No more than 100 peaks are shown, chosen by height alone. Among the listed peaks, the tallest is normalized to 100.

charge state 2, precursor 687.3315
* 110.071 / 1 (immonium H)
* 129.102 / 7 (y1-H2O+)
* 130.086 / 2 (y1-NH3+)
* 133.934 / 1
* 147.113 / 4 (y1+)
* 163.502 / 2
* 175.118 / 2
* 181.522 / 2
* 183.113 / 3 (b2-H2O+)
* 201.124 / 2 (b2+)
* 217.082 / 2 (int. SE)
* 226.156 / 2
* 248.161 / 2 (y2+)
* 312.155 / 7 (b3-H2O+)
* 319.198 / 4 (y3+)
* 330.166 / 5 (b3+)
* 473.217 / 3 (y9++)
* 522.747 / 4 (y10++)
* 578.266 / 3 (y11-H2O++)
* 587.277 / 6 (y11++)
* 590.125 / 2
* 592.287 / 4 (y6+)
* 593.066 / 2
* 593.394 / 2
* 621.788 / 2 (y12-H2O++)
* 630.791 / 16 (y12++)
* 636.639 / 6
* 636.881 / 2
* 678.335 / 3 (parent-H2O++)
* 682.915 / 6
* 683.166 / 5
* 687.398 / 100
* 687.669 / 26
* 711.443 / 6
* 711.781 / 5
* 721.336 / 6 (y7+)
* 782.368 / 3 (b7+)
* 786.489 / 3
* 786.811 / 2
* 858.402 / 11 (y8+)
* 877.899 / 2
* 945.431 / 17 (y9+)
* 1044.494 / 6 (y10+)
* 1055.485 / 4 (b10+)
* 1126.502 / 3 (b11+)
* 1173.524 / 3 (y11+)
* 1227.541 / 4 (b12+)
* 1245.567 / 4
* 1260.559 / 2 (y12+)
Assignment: ISEVSHETGDATK [almost certain]
Elemental formula: C56H92N16O24; Monoisotopic mass: 1372.6470 Da; Matched intensity: 43%; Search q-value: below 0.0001; Source protein: Uncharacterized protein (TGME49_255160, S8F0C2); Location: 248-260; Protein's organism: Toxoplasma gondii; Observed mass: 1372.648 Da; Order taken from the database: T8-D10

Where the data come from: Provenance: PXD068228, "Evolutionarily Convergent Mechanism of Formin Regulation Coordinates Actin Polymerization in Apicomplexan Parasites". In terms of species, the sample is from Toxoplasma gondii ME49. The sample: strain: ME49; extract: in-gel tryptic digest. enzyme=trypsin. The experiment used Orbitrap Eclipse as its mass spectrometer.